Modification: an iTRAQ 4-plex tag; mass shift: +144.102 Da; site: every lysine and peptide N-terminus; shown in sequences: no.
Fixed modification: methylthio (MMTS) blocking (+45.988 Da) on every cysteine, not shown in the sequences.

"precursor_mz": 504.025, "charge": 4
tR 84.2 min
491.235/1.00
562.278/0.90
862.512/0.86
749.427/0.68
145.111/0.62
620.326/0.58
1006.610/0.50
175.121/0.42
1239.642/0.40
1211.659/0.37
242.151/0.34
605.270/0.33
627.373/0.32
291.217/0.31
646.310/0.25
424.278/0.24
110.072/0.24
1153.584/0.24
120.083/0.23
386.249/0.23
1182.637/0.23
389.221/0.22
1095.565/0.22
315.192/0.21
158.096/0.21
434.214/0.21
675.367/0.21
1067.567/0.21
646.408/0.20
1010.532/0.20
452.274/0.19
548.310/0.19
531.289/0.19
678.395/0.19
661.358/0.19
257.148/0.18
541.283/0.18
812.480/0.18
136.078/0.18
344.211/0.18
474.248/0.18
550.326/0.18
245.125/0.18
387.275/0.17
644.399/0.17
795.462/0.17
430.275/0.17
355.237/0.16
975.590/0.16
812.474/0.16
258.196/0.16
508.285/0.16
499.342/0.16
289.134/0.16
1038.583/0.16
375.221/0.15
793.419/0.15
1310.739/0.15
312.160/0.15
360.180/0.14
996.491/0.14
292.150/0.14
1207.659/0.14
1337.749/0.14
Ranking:
- VMLRPAPEGSGVIAGGAMR	confident, 99%
Formula: C83[13C]3H149N26[15N]O24S2
Monoisotopic mass: 2012.0781 Da
Matched intensity: 38%
Cleavages seen: 12 of 18
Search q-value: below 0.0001
Source protein: Small ribosomal subunit protein uS5 (rpsE, B5ELZ6)
Taxon: Acidithiobacillus ferrooxidans
Measured neutral mass: 2012.071 Da
Order taken from the database: V1-M2, L3-R4, P5-A6, P7-E8, G16-M18
Peak labels: 175.121 [y1], 242.151 [int. IAG], 289.134 [y2-NH3], 375.221 [b2], 434.214 [y4], 491.235 [y5], 548.310 [b9 2+], 562.278 [y6], 620.326 [b11 2+], 627.373 [b4-NH3], 644.399 [b4], 661.358 [b12-NH3 2+], 675.367 [y7], 795.462 [b6-NH3], 812.480 [b6], 1038.583 [b8], 1182.637 [b10], 1211.659 [a11], 1239.642 [b11]

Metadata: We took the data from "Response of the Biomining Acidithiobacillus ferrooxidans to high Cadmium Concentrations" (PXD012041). Organism: Acidithiobacillus ferrooxidans ATCC 53993. Sample details: strain: ATCC 53993; material: cells; itraq mix: control (114), adapted to 100 mM CdSO4 (115), 60 min shock in 75 mM CdSO4 (116). Peptides were produced with trypsin as the protease. MS used: TripleTOF 5600.